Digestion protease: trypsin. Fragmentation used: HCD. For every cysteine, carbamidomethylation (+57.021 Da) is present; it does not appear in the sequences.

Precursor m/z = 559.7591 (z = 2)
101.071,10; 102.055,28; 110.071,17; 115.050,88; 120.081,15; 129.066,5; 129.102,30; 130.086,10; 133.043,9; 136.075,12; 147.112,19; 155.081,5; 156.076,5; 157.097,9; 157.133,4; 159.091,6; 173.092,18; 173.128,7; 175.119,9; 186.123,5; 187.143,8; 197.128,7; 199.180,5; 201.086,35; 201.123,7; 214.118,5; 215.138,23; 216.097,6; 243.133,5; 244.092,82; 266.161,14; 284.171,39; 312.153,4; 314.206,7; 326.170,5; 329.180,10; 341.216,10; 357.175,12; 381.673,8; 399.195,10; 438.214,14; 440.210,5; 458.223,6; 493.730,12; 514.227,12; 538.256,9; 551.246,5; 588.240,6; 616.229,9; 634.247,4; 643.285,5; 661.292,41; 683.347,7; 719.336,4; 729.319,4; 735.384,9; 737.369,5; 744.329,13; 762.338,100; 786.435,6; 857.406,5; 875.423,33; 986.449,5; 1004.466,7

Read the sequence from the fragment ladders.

Precursor: m/z 559.7591; charge: 2+; neutral mass: 1117.504 Da.

Start at 19.018 (water plus a proton) and follow the y series from the C-terminus:
y1 147.112: +128.094 = K
y2 284.171: +137.059 = H
y3 399.195: +115.024 = D
y4 514.227: +115.032 = D
y5 661.292: +147.065 = F
y6 762.338: +101.046 = T
y7 875.423: +113.085 = L/I
y8 1004.466: +129.043 = E
MH+ - last y ion: 114.04 = possibly N, or G + G

b series from the N-terminal end, starting value H+ (1.007):
b ion 115.050: +114.043 = possibly N, or G + G
b ion 244.092: +129.042 = E
b ion 357.175: +113.083 = L/I
b ion 458.223: +101.048 = T

That gives {114.043}ELTFDDHK; these steps do not settle the rest. Each L may be isoleucine.

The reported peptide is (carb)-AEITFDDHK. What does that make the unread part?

114.043 = (carb)-A (calculated 114.043)
Whole peptide: calculated 1117.504 Da, measured 1117.504.

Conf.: almost certain
Peaks accounted for: 102.055: immonium E, 110.071: immonium H, 115.050: b1, 120.081: immonium F, 129.102: y1-H2O, 130.086: y1-NH3, 147.112: y1, 187.143: int. IT-CO, 197.128: int. IT-H2O, 215.138: int. IT, 216.097: a2, 243.133: int. EI, 244.092: b2, 266.161: y2-H2O, 284.171: y2, 329.180: a3, 357.175: b3, 381.673: y6++, 399.195: y3, 438.214: y7++, 440.210: b4-H2O, 458.223: b4, 493.730: y8-H2O++, 514.227: y4, 551.246: precursor-NH3++, 643.285: y5-H2O, 661.292: y5, 744.329: y6-H2O, 762.338: y6, 857.406: y7-H2O, 875.423: y7, 986.449: y8-H2O, 1004.466: y8